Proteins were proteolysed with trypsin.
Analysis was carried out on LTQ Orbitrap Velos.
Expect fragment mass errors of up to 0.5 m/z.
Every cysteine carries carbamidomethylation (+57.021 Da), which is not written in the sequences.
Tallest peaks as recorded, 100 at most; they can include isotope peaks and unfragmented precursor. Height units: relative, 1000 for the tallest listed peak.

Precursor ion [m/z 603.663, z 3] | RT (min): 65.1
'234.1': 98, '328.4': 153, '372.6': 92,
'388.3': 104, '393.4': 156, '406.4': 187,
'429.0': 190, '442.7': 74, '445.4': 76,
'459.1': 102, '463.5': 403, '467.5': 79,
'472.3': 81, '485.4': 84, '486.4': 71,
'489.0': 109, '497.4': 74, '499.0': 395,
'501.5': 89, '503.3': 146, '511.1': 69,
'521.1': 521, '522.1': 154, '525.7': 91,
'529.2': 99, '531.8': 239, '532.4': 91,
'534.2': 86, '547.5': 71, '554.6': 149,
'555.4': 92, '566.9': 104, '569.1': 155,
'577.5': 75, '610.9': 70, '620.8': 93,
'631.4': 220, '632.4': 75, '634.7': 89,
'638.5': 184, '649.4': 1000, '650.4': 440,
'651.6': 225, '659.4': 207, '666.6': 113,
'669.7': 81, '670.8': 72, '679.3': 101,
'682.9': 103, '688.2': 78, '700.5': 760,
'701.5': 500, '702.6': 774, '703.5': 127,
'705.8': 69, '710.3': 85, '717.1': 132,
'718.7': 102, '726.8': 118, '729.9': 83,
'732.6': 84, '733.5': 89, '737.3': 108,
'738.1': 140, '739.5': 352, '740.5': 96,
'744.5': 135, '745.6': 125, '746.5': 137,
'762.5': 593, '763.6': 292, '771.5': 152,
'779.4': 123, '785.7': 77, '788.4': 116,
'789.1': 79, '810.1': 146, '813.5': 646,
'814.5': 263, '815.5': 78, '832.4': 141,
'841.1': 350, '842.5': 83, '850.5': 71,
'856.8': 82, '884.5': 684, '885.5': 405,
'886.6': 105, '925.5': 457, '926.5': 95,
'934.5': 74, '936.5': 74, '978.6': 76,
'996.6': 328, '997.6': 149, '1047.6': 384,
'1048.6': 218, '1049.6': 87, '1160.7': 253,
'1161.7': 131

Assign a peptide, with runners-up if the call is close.
  SERVDLIAYLKDATSK | 0.99

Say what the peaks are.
{"234.1": "y2", "406.4": "y4", "442.7": "b8^2", "463.5": "y8^2", "472.3": "b4", "499.0": "y9^2", "503.3": "y5-H2O", "521.1": "y5", "522.1": "y5 13C", "555.4": "y10^2", "631.4": "y6-H2O", "649.4": "y6", "650.4": "y6 13C", "669.7": "y12^2", "700.5": "b6", "702.6": "b12^2", "738.1": "b13^2", "744.5": "y7-H2O", "762.5": "y7", "763.6": "y7 13C", "813.5": "b7", "814.5": "b7 13C", "884.5": "b8", "885.5": "b8 13C", "925.5": "y8", "926.5": "y8 13C", "978.6": "y9-H2O", "996.6": "y9", "997.6": "y9 13C", "1047.6": "b9", "1048.6": "b9 13C", "1160.7": "b10", "1161.7": "b10 13C"}

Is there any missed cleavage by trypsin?
Cleavage was missed after R3 and K11, for a total of 2.

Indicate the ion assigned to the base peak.
Ion y6 is the peak at m/z 649.4: the last 6 residues (KDATSK), charge 1+.

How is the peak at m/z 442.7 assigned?
The peak at m/z 442.7 belongs to b8^2, i.e. the first 8 residues (SERVDLIA), charge 2+.

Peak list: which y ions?
y2, y4, y5, y6, y7, y8, y9, y10 and y12.